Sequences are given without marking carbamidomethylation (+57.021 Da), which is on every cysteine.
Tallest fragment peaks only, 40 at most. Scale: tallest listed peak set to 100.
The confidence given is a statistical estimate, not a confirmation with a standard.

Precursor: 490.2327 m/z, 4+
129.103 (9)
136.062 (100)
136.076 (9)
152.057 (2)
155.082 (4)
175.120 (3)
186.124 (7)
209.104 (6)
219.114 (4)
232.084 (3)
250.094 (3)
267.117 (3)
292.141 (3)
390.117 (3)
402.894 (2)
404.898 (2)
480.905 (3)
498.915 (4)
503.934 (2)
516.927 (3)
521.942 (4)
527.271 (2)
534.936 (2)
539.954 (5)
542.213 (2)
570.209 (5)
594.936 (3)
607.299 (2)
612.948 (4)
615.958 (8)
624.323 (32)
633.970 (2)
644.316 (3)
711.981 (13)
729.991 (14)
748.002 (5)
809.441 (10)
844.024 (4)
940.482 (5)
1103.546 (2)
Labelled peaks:
- 175.12: y1+
- 527.27: y4+
- 624.32: y5+
- 809.44: y7+
- 940.48: y8+
- 1103.55: y9+
- 209.10: b2+
- 390.12: b3+
- 607.30: y5-NH3+
- 292.14: b3-H3PO4+
- 570.21: b5-H2O+
- 644.32: b7-H3PO4+
- 136.08: Y immonium
Interpretation: AHT(+79.97)PTPGIYMGKPSQHR
Probability correct: 0.95
Mods: phosphorylation on T3
Calculated monoisotopic mass: 1956.9030 Da
Taxon: Exaiptasia diaphana
Measured neutral mass: 1956.902 Da

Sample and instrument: The sample derives from Exaiptasia diaphana. The digestion used trypsin. Note that fragments of known charge are reported as if singly charged.